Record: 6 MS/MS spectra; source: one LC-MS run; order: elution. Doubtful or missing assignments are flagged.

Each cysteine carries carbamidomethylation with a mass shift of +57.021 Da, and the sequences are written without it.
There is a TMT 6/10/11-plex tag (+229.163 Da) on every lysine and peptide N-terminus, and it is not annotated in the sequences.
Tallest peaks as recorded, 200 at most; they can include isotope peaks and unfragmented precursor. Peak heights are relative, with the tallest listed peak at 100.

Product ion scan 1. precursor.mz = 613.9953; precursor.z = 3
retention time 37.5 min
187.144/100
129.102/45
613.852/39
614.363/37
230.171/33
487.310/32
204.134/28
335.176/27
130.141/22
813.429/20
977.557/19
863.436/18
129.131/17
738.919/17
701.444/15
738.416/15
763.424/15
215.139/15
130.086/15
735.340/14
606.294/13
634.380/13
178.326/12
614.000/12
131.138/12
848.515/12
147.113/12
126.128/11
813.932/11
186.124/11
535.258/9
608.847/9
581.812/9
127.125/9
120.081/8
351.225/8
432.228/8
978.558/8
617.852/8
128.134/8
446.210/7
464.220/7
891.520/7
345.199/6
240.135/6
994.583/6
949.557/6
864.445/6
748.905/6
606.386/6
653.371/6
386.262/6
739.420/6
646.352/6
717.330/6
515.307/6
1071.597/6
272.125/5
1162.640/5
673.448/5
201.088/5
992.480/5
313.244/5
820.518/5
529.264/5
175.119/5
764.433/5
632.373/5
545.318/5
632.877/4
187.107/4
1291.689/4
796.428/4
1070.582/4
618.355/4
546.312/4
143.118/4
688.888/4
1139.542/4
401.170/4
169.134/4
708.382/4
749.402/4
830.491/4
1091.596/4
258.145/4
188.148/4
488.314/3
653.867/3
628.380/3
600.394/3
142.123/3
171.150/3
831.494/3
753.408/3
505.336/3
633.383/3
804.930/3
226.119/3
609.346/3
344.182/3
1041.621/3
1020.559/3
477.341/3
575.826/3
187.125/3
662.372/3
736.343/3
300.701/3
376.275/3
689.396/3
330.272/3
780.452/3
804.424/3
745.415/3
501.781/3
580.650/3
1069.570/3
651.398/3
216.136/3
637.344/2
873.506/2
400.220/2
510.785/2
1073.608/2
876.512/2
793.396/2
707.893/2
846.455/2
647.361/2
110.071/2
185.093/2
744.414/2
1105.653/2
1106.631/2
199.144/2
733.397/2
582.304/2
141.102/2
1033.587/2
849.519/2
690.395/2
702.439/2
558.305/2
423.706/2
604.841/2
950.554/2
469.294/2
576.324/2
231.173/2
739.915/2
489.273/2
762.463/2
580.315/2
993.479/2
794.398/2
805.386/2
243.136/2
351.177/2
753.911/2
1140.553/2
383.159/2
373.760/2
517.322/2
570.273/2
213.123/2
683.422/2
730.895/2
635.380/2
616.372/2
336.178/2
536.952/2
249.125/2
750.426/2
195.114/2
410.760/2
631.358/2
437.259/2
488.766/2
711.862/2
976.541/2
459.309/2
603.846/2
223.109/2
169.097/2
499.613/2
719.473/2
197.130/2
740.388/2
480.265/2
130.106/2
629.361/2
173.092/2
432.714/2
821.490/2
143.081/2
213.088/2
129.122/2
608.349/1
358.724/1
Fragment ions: none made
Proposed peptide: not identified
Precursor neutral mass: 1838.964 Da

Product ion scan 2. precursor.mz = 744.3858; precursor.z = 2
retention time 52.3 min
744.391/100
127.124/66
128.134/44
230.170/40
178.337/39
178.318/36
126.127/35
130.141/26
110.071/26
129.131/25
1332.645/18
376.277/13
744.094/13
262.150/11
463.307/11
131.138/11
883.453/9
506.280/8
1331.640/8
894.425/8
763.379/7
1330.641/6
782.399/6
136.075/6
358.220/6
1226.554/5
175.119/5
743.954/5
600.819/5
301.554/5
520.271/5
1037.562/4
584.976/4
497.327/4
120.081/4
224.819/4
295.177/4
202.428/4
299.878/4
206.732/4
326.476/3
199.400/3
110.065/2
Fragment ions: 376.277 y(1) +K, 463.307 y(2) +S, 506.280 b(2) +FE, 763.379 b(4) +QE, 894.425 b(5) +M, 120.081 imm F, 230.170 whole tag, 126.127 tag reporter, 127.124 tag reporter, 128.134 tag reporter, 129.131 tag reporter, 130.141 tag reporter, 131.138 tag reporter
Proposed peptide: FEQEMMSK, fairly high, 85%
Elemental formula: C59[13C]8H108N12[15N]2O19S2
Explained intensity: 46%
Cleavages seen: 5 of 7
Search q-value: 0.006
Precursor neutral mass: 1486.757 Da

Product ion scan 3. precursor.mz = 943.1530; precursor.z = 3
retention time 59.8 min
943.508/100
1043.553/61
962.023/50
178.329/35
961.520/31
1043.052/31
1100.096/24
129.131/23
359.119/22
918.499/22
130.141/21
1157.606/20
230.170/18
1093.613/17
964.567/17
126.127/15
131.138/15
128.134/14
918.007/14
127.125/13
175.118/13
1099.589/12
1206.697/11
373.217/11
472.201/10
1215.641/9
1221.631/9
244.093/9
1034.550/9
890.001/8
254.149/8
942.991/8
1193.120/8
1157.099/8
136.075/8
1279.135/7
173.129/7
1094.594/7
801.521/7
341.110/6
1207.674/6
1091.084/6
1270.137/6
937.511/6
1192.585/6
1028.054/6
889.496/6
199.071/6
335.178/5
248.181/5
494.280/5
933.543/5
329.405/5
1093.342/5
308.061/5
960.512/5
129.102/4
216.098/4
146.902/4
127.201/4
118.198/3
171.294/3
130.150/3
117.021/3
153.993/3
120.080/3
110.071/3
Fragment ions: none made
Proposed peptide: unassigned
Precursor neutral mass: 2826.437 Da

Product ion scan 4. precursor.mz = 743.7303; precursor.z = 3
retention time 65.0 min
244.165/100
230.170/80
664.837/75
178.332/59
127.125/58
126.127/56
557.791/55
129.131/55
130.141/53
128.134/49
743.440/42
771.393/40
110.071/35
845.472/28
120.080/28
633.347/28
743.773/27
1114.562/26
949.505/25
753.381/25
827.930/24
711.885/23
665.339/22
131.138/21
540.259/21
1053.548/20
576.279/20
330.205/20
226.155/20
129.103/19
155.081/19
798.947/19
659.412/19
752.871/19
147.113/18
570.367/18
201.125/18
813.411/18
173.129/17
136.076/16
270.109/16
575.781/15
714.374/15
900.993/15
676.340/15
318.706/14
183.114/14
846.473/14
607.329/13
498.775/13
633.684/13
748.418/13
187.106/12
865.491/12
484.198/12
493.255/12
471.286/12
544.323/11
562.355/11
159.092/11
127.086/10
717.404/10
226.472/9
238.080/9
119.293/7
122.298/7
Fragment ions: none made
Proposed peptide: not identified
Precursor neutral mass: 2228.169 Da

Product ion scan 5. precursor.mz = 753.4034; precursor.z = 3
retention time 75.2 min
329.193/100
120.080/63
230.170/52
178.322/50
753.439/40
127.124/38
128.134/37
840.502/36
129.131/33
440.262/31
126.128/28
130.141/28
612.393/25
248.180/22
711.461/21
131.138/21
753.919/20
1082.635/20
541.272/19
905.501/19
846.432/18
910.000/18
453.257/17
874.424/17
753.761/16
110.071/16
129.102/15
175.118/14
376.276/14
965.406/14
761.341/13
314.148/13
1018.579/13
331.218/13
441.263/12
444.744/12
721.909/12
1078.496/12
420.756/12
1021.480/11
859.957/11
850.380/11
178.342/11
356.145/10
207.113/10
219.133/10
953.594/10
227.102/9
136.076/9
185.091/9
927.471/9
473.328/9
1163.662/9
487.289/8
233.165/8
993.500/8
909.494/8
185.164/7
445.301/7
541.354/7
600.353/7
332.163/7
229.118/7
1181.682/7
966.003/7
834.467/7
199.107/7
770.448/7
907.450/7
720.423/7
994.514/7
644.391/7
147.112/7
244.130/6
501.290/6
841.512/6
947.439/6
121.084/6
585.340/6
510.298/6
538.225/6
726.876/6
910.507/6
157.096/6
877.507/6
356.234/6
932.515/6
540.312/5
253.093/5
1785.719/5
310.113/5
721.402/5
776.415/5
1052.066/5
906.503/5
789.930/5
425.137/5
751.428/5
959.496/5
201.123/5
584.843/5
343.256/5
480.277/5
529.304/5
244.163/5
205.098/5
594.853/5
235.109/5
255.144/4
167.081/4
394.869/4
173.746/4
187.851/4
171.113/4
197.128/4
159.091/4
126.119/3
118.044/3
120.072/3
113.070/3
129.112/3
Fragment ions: none made
Proposed peptide: no reliable match
Precursor neutral mass: 2257.188 Da
A peptide near this m/z would explain some peaks: TPLAVELEVLDGHDPDPGR [z=3] - 175.118 y(1), 329.193 y(3), 541.272 y(5), 541.354 b(3), 612.393 b(4), 711.461 b(5), 840.502 b(6), 850.380 y(8), 965.406 y(9), 1078.496 y(10), 1082.635 b(8)

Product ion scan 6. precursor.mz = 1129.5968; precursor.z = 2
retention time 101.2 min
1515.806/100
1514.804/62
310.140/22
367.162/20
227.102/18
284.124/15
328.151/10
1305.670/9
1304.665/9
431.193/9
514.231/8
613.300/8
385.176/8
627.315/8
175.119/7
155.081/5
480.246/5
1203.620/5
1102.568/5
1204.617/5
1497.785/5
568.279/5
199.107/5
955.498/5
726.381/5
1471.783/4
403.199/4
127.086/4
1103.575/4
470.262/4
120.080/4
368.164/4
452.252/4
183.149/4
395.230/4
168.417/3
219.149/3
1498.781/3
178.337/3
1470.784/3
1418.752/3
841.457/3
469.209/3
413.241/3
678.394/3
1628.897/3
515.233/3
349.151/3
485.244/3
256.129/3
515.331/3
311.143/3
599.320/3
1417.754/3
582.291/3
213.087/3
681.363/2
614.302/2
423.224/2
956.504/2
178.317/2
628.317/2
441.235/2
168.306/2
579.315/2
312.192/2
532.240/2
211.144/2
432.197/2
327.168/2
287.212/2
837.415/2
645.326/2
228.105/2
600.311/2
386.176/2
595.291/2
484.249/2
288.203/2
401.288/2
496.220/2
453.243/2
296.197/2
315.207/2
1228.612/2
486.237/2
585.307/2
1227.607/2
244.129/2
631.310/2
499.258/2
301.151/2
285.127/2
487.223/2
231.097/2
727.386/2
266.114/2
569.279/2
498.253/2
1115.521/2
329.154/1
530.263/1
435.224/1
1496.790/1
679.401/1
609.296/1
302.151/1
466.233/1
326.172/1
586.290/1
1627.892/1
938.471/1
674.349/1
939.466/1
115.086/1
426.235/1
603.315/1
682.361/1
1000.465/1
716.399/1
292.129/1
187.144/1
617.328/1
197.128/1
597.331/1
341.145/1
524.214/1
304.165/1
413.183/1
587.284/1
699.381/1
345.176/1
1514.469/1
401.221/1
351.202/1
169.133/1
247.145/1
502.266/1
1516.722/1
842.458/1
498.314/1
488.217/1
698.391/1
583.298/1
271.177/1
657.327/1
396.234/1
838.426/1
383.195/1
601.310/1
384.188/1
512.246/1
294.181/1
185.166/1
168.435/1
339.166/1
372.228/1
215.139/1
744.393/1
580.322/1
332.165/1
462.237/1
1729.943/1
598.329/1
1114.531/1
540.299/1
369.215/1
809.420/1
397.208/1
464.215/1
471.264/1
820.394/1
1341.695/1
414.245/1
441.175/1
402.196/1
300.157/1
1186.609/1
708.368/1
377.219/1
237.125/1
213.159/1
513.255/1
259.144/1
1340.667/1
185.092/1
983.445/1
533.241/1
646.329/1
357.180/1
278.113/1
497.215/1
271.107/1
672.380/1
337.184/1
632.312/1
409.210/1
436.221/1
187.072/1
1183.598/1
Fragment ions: none made
Proposed peptide: unknown
Precursor neutral mass: 2257.179 Da

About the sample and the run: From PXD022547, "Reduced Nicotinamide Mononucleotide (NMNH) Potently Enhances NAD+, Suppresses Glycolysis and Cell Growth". Source organism: Homo sapiens. Recorded for this sample: material: cultured cells. For digestion, trypsin was used. Precursors were fragmented using HCD; instrument: Orbitrap Fusion Lumos.